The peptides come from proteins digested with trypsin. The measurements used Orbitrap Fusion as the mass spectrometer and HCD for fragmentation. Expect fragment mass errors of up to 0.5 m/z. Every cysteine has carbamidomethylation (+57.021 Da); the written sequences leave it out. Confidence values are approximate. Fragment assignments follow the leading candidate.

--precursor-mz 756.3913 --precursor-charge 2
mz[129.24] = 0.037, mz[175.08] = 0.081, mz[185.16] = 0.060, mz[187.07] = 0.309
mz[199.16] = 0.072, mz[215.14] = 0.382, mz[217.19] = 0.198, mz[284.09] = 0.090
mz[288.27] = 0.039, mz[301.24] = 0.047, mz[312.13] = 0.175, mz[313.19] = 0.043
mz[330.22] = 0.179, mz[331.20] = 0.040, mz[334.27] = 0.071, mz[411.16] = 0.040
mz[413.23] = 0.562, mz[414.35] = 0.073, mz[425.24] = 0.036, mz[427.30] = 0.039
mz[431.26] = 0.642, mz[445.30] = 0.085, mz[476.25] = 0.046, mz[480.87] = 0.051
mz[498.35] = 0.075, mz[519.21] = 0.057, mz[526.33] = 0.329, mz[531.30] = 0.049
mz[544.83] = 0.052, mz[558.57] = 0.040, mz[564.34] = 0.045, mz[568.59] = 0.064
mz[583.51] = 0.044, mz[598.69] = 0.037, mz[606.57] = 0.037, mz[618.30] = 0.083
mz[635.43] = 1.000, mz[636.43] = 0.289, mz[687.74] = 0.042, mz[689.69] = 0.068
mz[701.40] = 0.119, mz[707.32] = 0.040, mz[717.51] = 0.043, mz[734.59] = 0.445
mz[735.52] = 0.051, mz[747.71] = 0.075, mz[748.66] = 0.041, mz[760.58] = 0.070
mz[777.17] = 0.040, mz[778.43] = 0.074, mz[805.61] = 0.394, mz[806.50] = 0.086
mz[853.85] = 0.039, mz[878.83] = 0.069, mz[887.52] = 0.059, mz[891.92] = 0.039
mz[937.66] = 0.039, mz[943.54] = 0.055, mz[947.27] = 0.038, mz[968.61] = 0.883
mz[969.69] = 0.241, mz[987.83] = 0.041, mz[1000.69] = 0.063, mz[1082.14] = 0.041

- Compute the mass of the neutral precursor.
  1510.768 Da, calculated as (m/z − 1.00728) × 2.

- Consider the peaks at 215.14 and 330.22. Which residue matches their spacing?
  Gap: 115.08 | Match: aspartate (D) | Residue mass: 115.03

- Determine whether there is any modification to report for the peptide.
  None.

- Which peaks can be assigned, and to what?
  y1+ (175.08), y3+ (425.24), y5+ (635.43), y6+ (734.59), y7+ (805.61), y8+ (968.61), b2+ (215.14), b3+ (330.22), b4+ (431.26), b6+ (707.32), b7+ (778.43), y5-NH3+ (618.30), y6-NH3+ (717.51), b3-H2O+ (312.13), b4-H2O+ (413.23), b5-H2O+ (526.33), a2+ (187.07), b4-H2O+ isotope (414.35), y5+ isotope (636.43), y6+ isotope (735.52), y7+ isotope (806.50), y8+ isotope (969.69)

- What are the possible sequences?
  DVDTIYAVPLSYR
Conf.: confident